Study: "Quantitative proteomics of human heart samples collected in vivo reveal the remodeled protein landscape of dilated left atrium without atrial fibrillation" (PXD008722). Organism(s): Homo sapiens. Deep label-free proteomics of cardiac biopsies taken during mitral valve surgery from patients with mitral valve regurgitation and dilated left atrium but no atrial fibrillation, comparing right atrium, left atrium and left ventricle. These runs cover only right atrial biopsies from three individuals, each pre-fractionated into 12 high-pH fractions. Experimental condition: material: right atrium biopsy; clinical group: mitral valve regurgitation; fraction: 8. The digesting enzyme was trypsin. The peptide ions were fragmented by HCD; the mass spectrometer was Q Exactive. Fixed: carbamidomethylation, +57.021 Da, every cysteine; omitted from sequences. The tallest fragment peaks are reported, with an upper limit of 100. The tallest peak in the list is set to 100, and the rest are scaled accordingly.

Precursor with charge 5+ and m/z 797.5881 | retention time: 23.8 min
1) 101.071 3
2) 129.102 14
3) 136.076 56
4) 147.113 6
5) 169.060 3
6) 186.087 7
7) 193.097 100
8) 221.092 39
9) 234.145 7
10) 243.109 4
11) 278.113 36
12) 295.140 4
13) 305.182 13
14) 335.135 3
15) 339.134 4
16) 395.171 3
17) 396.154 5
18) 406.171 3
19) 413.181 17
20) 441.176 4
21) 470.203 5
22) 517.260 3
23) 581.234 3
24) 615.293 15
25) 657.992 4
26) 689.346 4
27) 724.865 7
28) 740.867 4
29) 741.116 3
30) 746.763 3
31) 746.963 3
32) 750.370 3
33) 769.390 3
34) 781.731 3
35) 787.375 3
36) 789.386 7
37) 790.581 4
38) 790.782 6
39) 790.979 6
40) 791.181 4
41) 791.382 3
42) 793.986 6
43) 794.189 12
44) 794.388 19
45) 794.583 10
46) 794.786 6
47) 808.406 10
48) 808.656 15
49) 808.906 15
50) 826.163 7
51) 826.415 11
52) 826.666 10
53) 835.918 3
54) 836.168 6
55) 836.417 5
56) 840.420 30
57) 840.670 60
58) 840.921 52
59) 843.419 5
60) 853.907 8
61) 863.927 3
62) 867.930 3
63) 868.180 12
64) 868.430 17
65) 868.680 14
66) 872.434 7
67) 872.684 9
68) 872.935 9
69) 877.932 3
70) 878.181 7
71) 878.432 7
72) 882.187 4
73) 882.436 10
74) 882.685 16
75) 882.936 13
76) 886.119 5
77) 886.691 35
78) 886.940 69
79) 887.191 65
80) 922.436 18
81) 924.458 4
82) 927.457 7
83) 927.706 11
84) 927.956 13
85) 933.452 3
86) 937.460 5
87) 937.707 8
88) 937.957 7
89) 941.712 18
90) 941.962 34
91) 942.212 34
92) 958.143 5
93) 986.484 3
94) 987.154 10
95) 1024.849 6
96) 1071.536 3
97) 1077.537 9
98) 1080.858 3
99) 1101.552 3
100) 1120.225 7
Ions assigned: 147.11 -> y1 +K; 234.15 -> y2 +S; 305.18 -> y3 +A; 517.26 -> y5 +PN[Deamidated]; 689.35 -> y13++; 724.87 -> y14++ +A; 789.39 -> y15++ +E; 853.91 -> y16++ +E; 922.44 -> y17++ +H; 615.29 -> y17+++; 986.48 -> y18++ +K; 657.99 -> y18+++; 1071.54 -> y20++ +GI; 843.42 -> y24+++; 886.12 -> y25+++ +K; 924.46 -> y26+++ +D; 958.14 -> y27+++ +T; 987.15 -> y28+++ +S; 1024.85 -> y29+++ +L; 1077.54 -> y31+++ +GT; 1120.23 -> y33+++ +GA; 221.09 -> b2 +GY; 278.11 -> b3 +G; 441.18 -> b4 +Y; 129.10 -> y1-H2O; 193.10 -> a2; 413.18 -> a4; 793.99 -> p-H2O^5; 794.19 -> p-NH3^5; 186.09 -> int(GAG); 243.11 -> int(GQG); 396.15 -> int(HEE); 406.17 -> int(GYGQ); 101.07 -> imm Q; 136.08 -> imm Y; 794.39 -> p-NH3^5 isotope; 794.58 -> p-NH3^5 2nd isotope; 794.79 -> p-NH3^5 3rd isotope
Proposed peptide: GYGYGQGAGTLSTDKGESLGIKHEEAPGHRPTTNPN[Deamidated]ASK
Confidence in the match: probable
Mods: deamidation on N36
Chemical formula: C169H263N51O61
Precursor mass error: -0.1 ppm
Matched intensity: 40%
Backbone bonds with an ion: 22 of 38
Protein: Cysteine and glycine-rich protein 1 (CSRP1, P21291)